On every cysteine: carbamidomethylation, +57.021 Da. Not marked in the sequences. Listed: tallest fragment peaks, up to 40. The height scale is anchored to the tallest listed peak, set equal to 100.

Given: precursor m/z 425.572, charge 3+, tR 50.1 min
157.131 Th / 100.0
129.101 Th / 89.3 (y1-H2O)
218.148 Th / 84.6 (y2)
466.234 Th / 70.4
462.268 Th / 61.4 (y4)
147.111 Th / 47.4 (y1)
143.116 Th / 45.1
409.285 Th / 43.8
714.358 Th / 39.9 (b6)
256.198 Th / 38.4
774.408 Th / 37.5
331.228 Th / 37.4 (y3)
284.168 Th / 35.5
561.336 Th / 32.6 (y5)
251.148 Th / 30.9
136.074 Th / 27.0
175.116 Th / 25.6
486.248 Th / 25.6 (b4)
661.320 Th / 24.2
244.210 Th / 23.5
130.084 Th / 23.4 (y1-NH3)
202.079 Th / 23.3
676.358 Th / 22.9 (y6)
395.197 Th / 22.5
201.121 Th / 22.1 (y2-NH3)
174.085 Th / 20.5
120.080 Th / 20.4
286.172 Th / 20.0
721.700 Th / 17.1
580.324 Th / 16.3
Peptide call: LKEDLDVMLAK, probability 99%
Calculated monoisotopic mass: 1273.6952 Da | Matched intensity: 43% | Bond coverage: 7 of 10 | Neutral mass: 1273.694 Da | Order not shown by the fragments: L1-D4

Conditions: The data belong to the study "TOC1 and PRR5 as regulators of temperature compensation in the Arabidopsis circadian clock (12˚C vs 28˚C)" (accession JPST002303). Sample source (organism): Arabidopsis thaliana. Protease: trypsin. Fragment spectra were generated by HCD and measured on Orbitrap Exploris 480.